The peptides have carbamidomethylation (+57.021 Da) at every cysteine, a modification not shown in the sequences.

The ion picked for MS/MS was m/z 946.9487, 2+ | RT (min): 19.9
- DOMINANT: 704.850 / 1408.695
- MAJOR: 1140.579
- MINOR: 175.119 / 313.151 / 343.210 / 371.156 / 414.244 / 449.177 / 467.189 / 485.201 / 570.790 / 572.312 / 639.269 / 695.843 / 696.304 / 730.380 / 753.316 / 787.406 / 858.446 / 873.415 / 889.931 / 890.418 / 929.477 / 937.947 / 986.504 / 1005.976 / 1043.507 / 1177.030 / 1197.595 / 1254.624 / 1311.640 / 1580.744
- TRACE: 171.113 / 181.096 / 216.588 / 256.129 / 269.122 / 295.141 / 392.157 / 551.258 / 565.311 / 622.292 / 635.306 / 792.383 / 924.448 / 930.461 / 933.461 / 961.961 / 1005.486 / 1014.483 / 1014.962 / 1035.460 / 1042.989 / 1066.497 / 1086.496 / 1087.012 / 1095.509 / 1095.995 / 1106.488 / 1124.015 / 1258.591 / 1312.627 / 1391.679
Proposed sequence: GGPTGDPGGGPGGAAGGTSAAPAR, probability 0.99
Modifications: none; Calculated mass: 1891.8773 Da; Error: +2.9 ppm; Matched intensity: 84%; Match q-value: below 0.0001; Source protein: GTP pyrophosphokinase ( ATP:GTP 3'-pyrophosphotransferase ppGpp synthetase I (P)ppGpp synthetase) (relA2, Q0RNT9); Protein's organism: Frankia alni; Observed mass: 1891.883 Da; Residues the ladder does not order: P3-T4, G5-D6, G17-T18, S19-A20, P22-A23
Peak annotations:
- y1, 175.119
- y3, 343.210
- y4, 414.244
- y6, 572.312
- y8, 730.380
- y9, 787.406
- y10, 858.446
- y11, 929.477
- y12, 986.504
- y13, 1043.507
- y14, 1140.579
- y14^2, 570.790
- y15, 1197.595
- y16, 1254.624
- y17, 1311.640
- y18, 1408.695
- y18^2, 704.850
- y20, 1580.744
- y22^2, 889.931
- b4, 313.151
- b6, 485.201
- b8, 639.269
- b9, 696.304
- b10, 753.316
- b14, 1035.460
- b15, 1106.488
- y18-NH3, 1391.679
- y18-H2O^2, 695.843
- b4-H2O, 295.141
- b6-H2O, 467.189
- precursor-H2O^2, 937.947
- internal-GPT, 256.129
- internal-PGGG, 269.122
- internal-PTGD, 371.156

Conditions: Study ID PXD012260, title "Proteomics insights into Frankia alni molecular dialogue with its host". In terms of species, the sample is from Frankia alni ACN14a. Experimental condition: strain: ACN14a. The digesting enzyme was trypsin. Instrument = Q Exactive.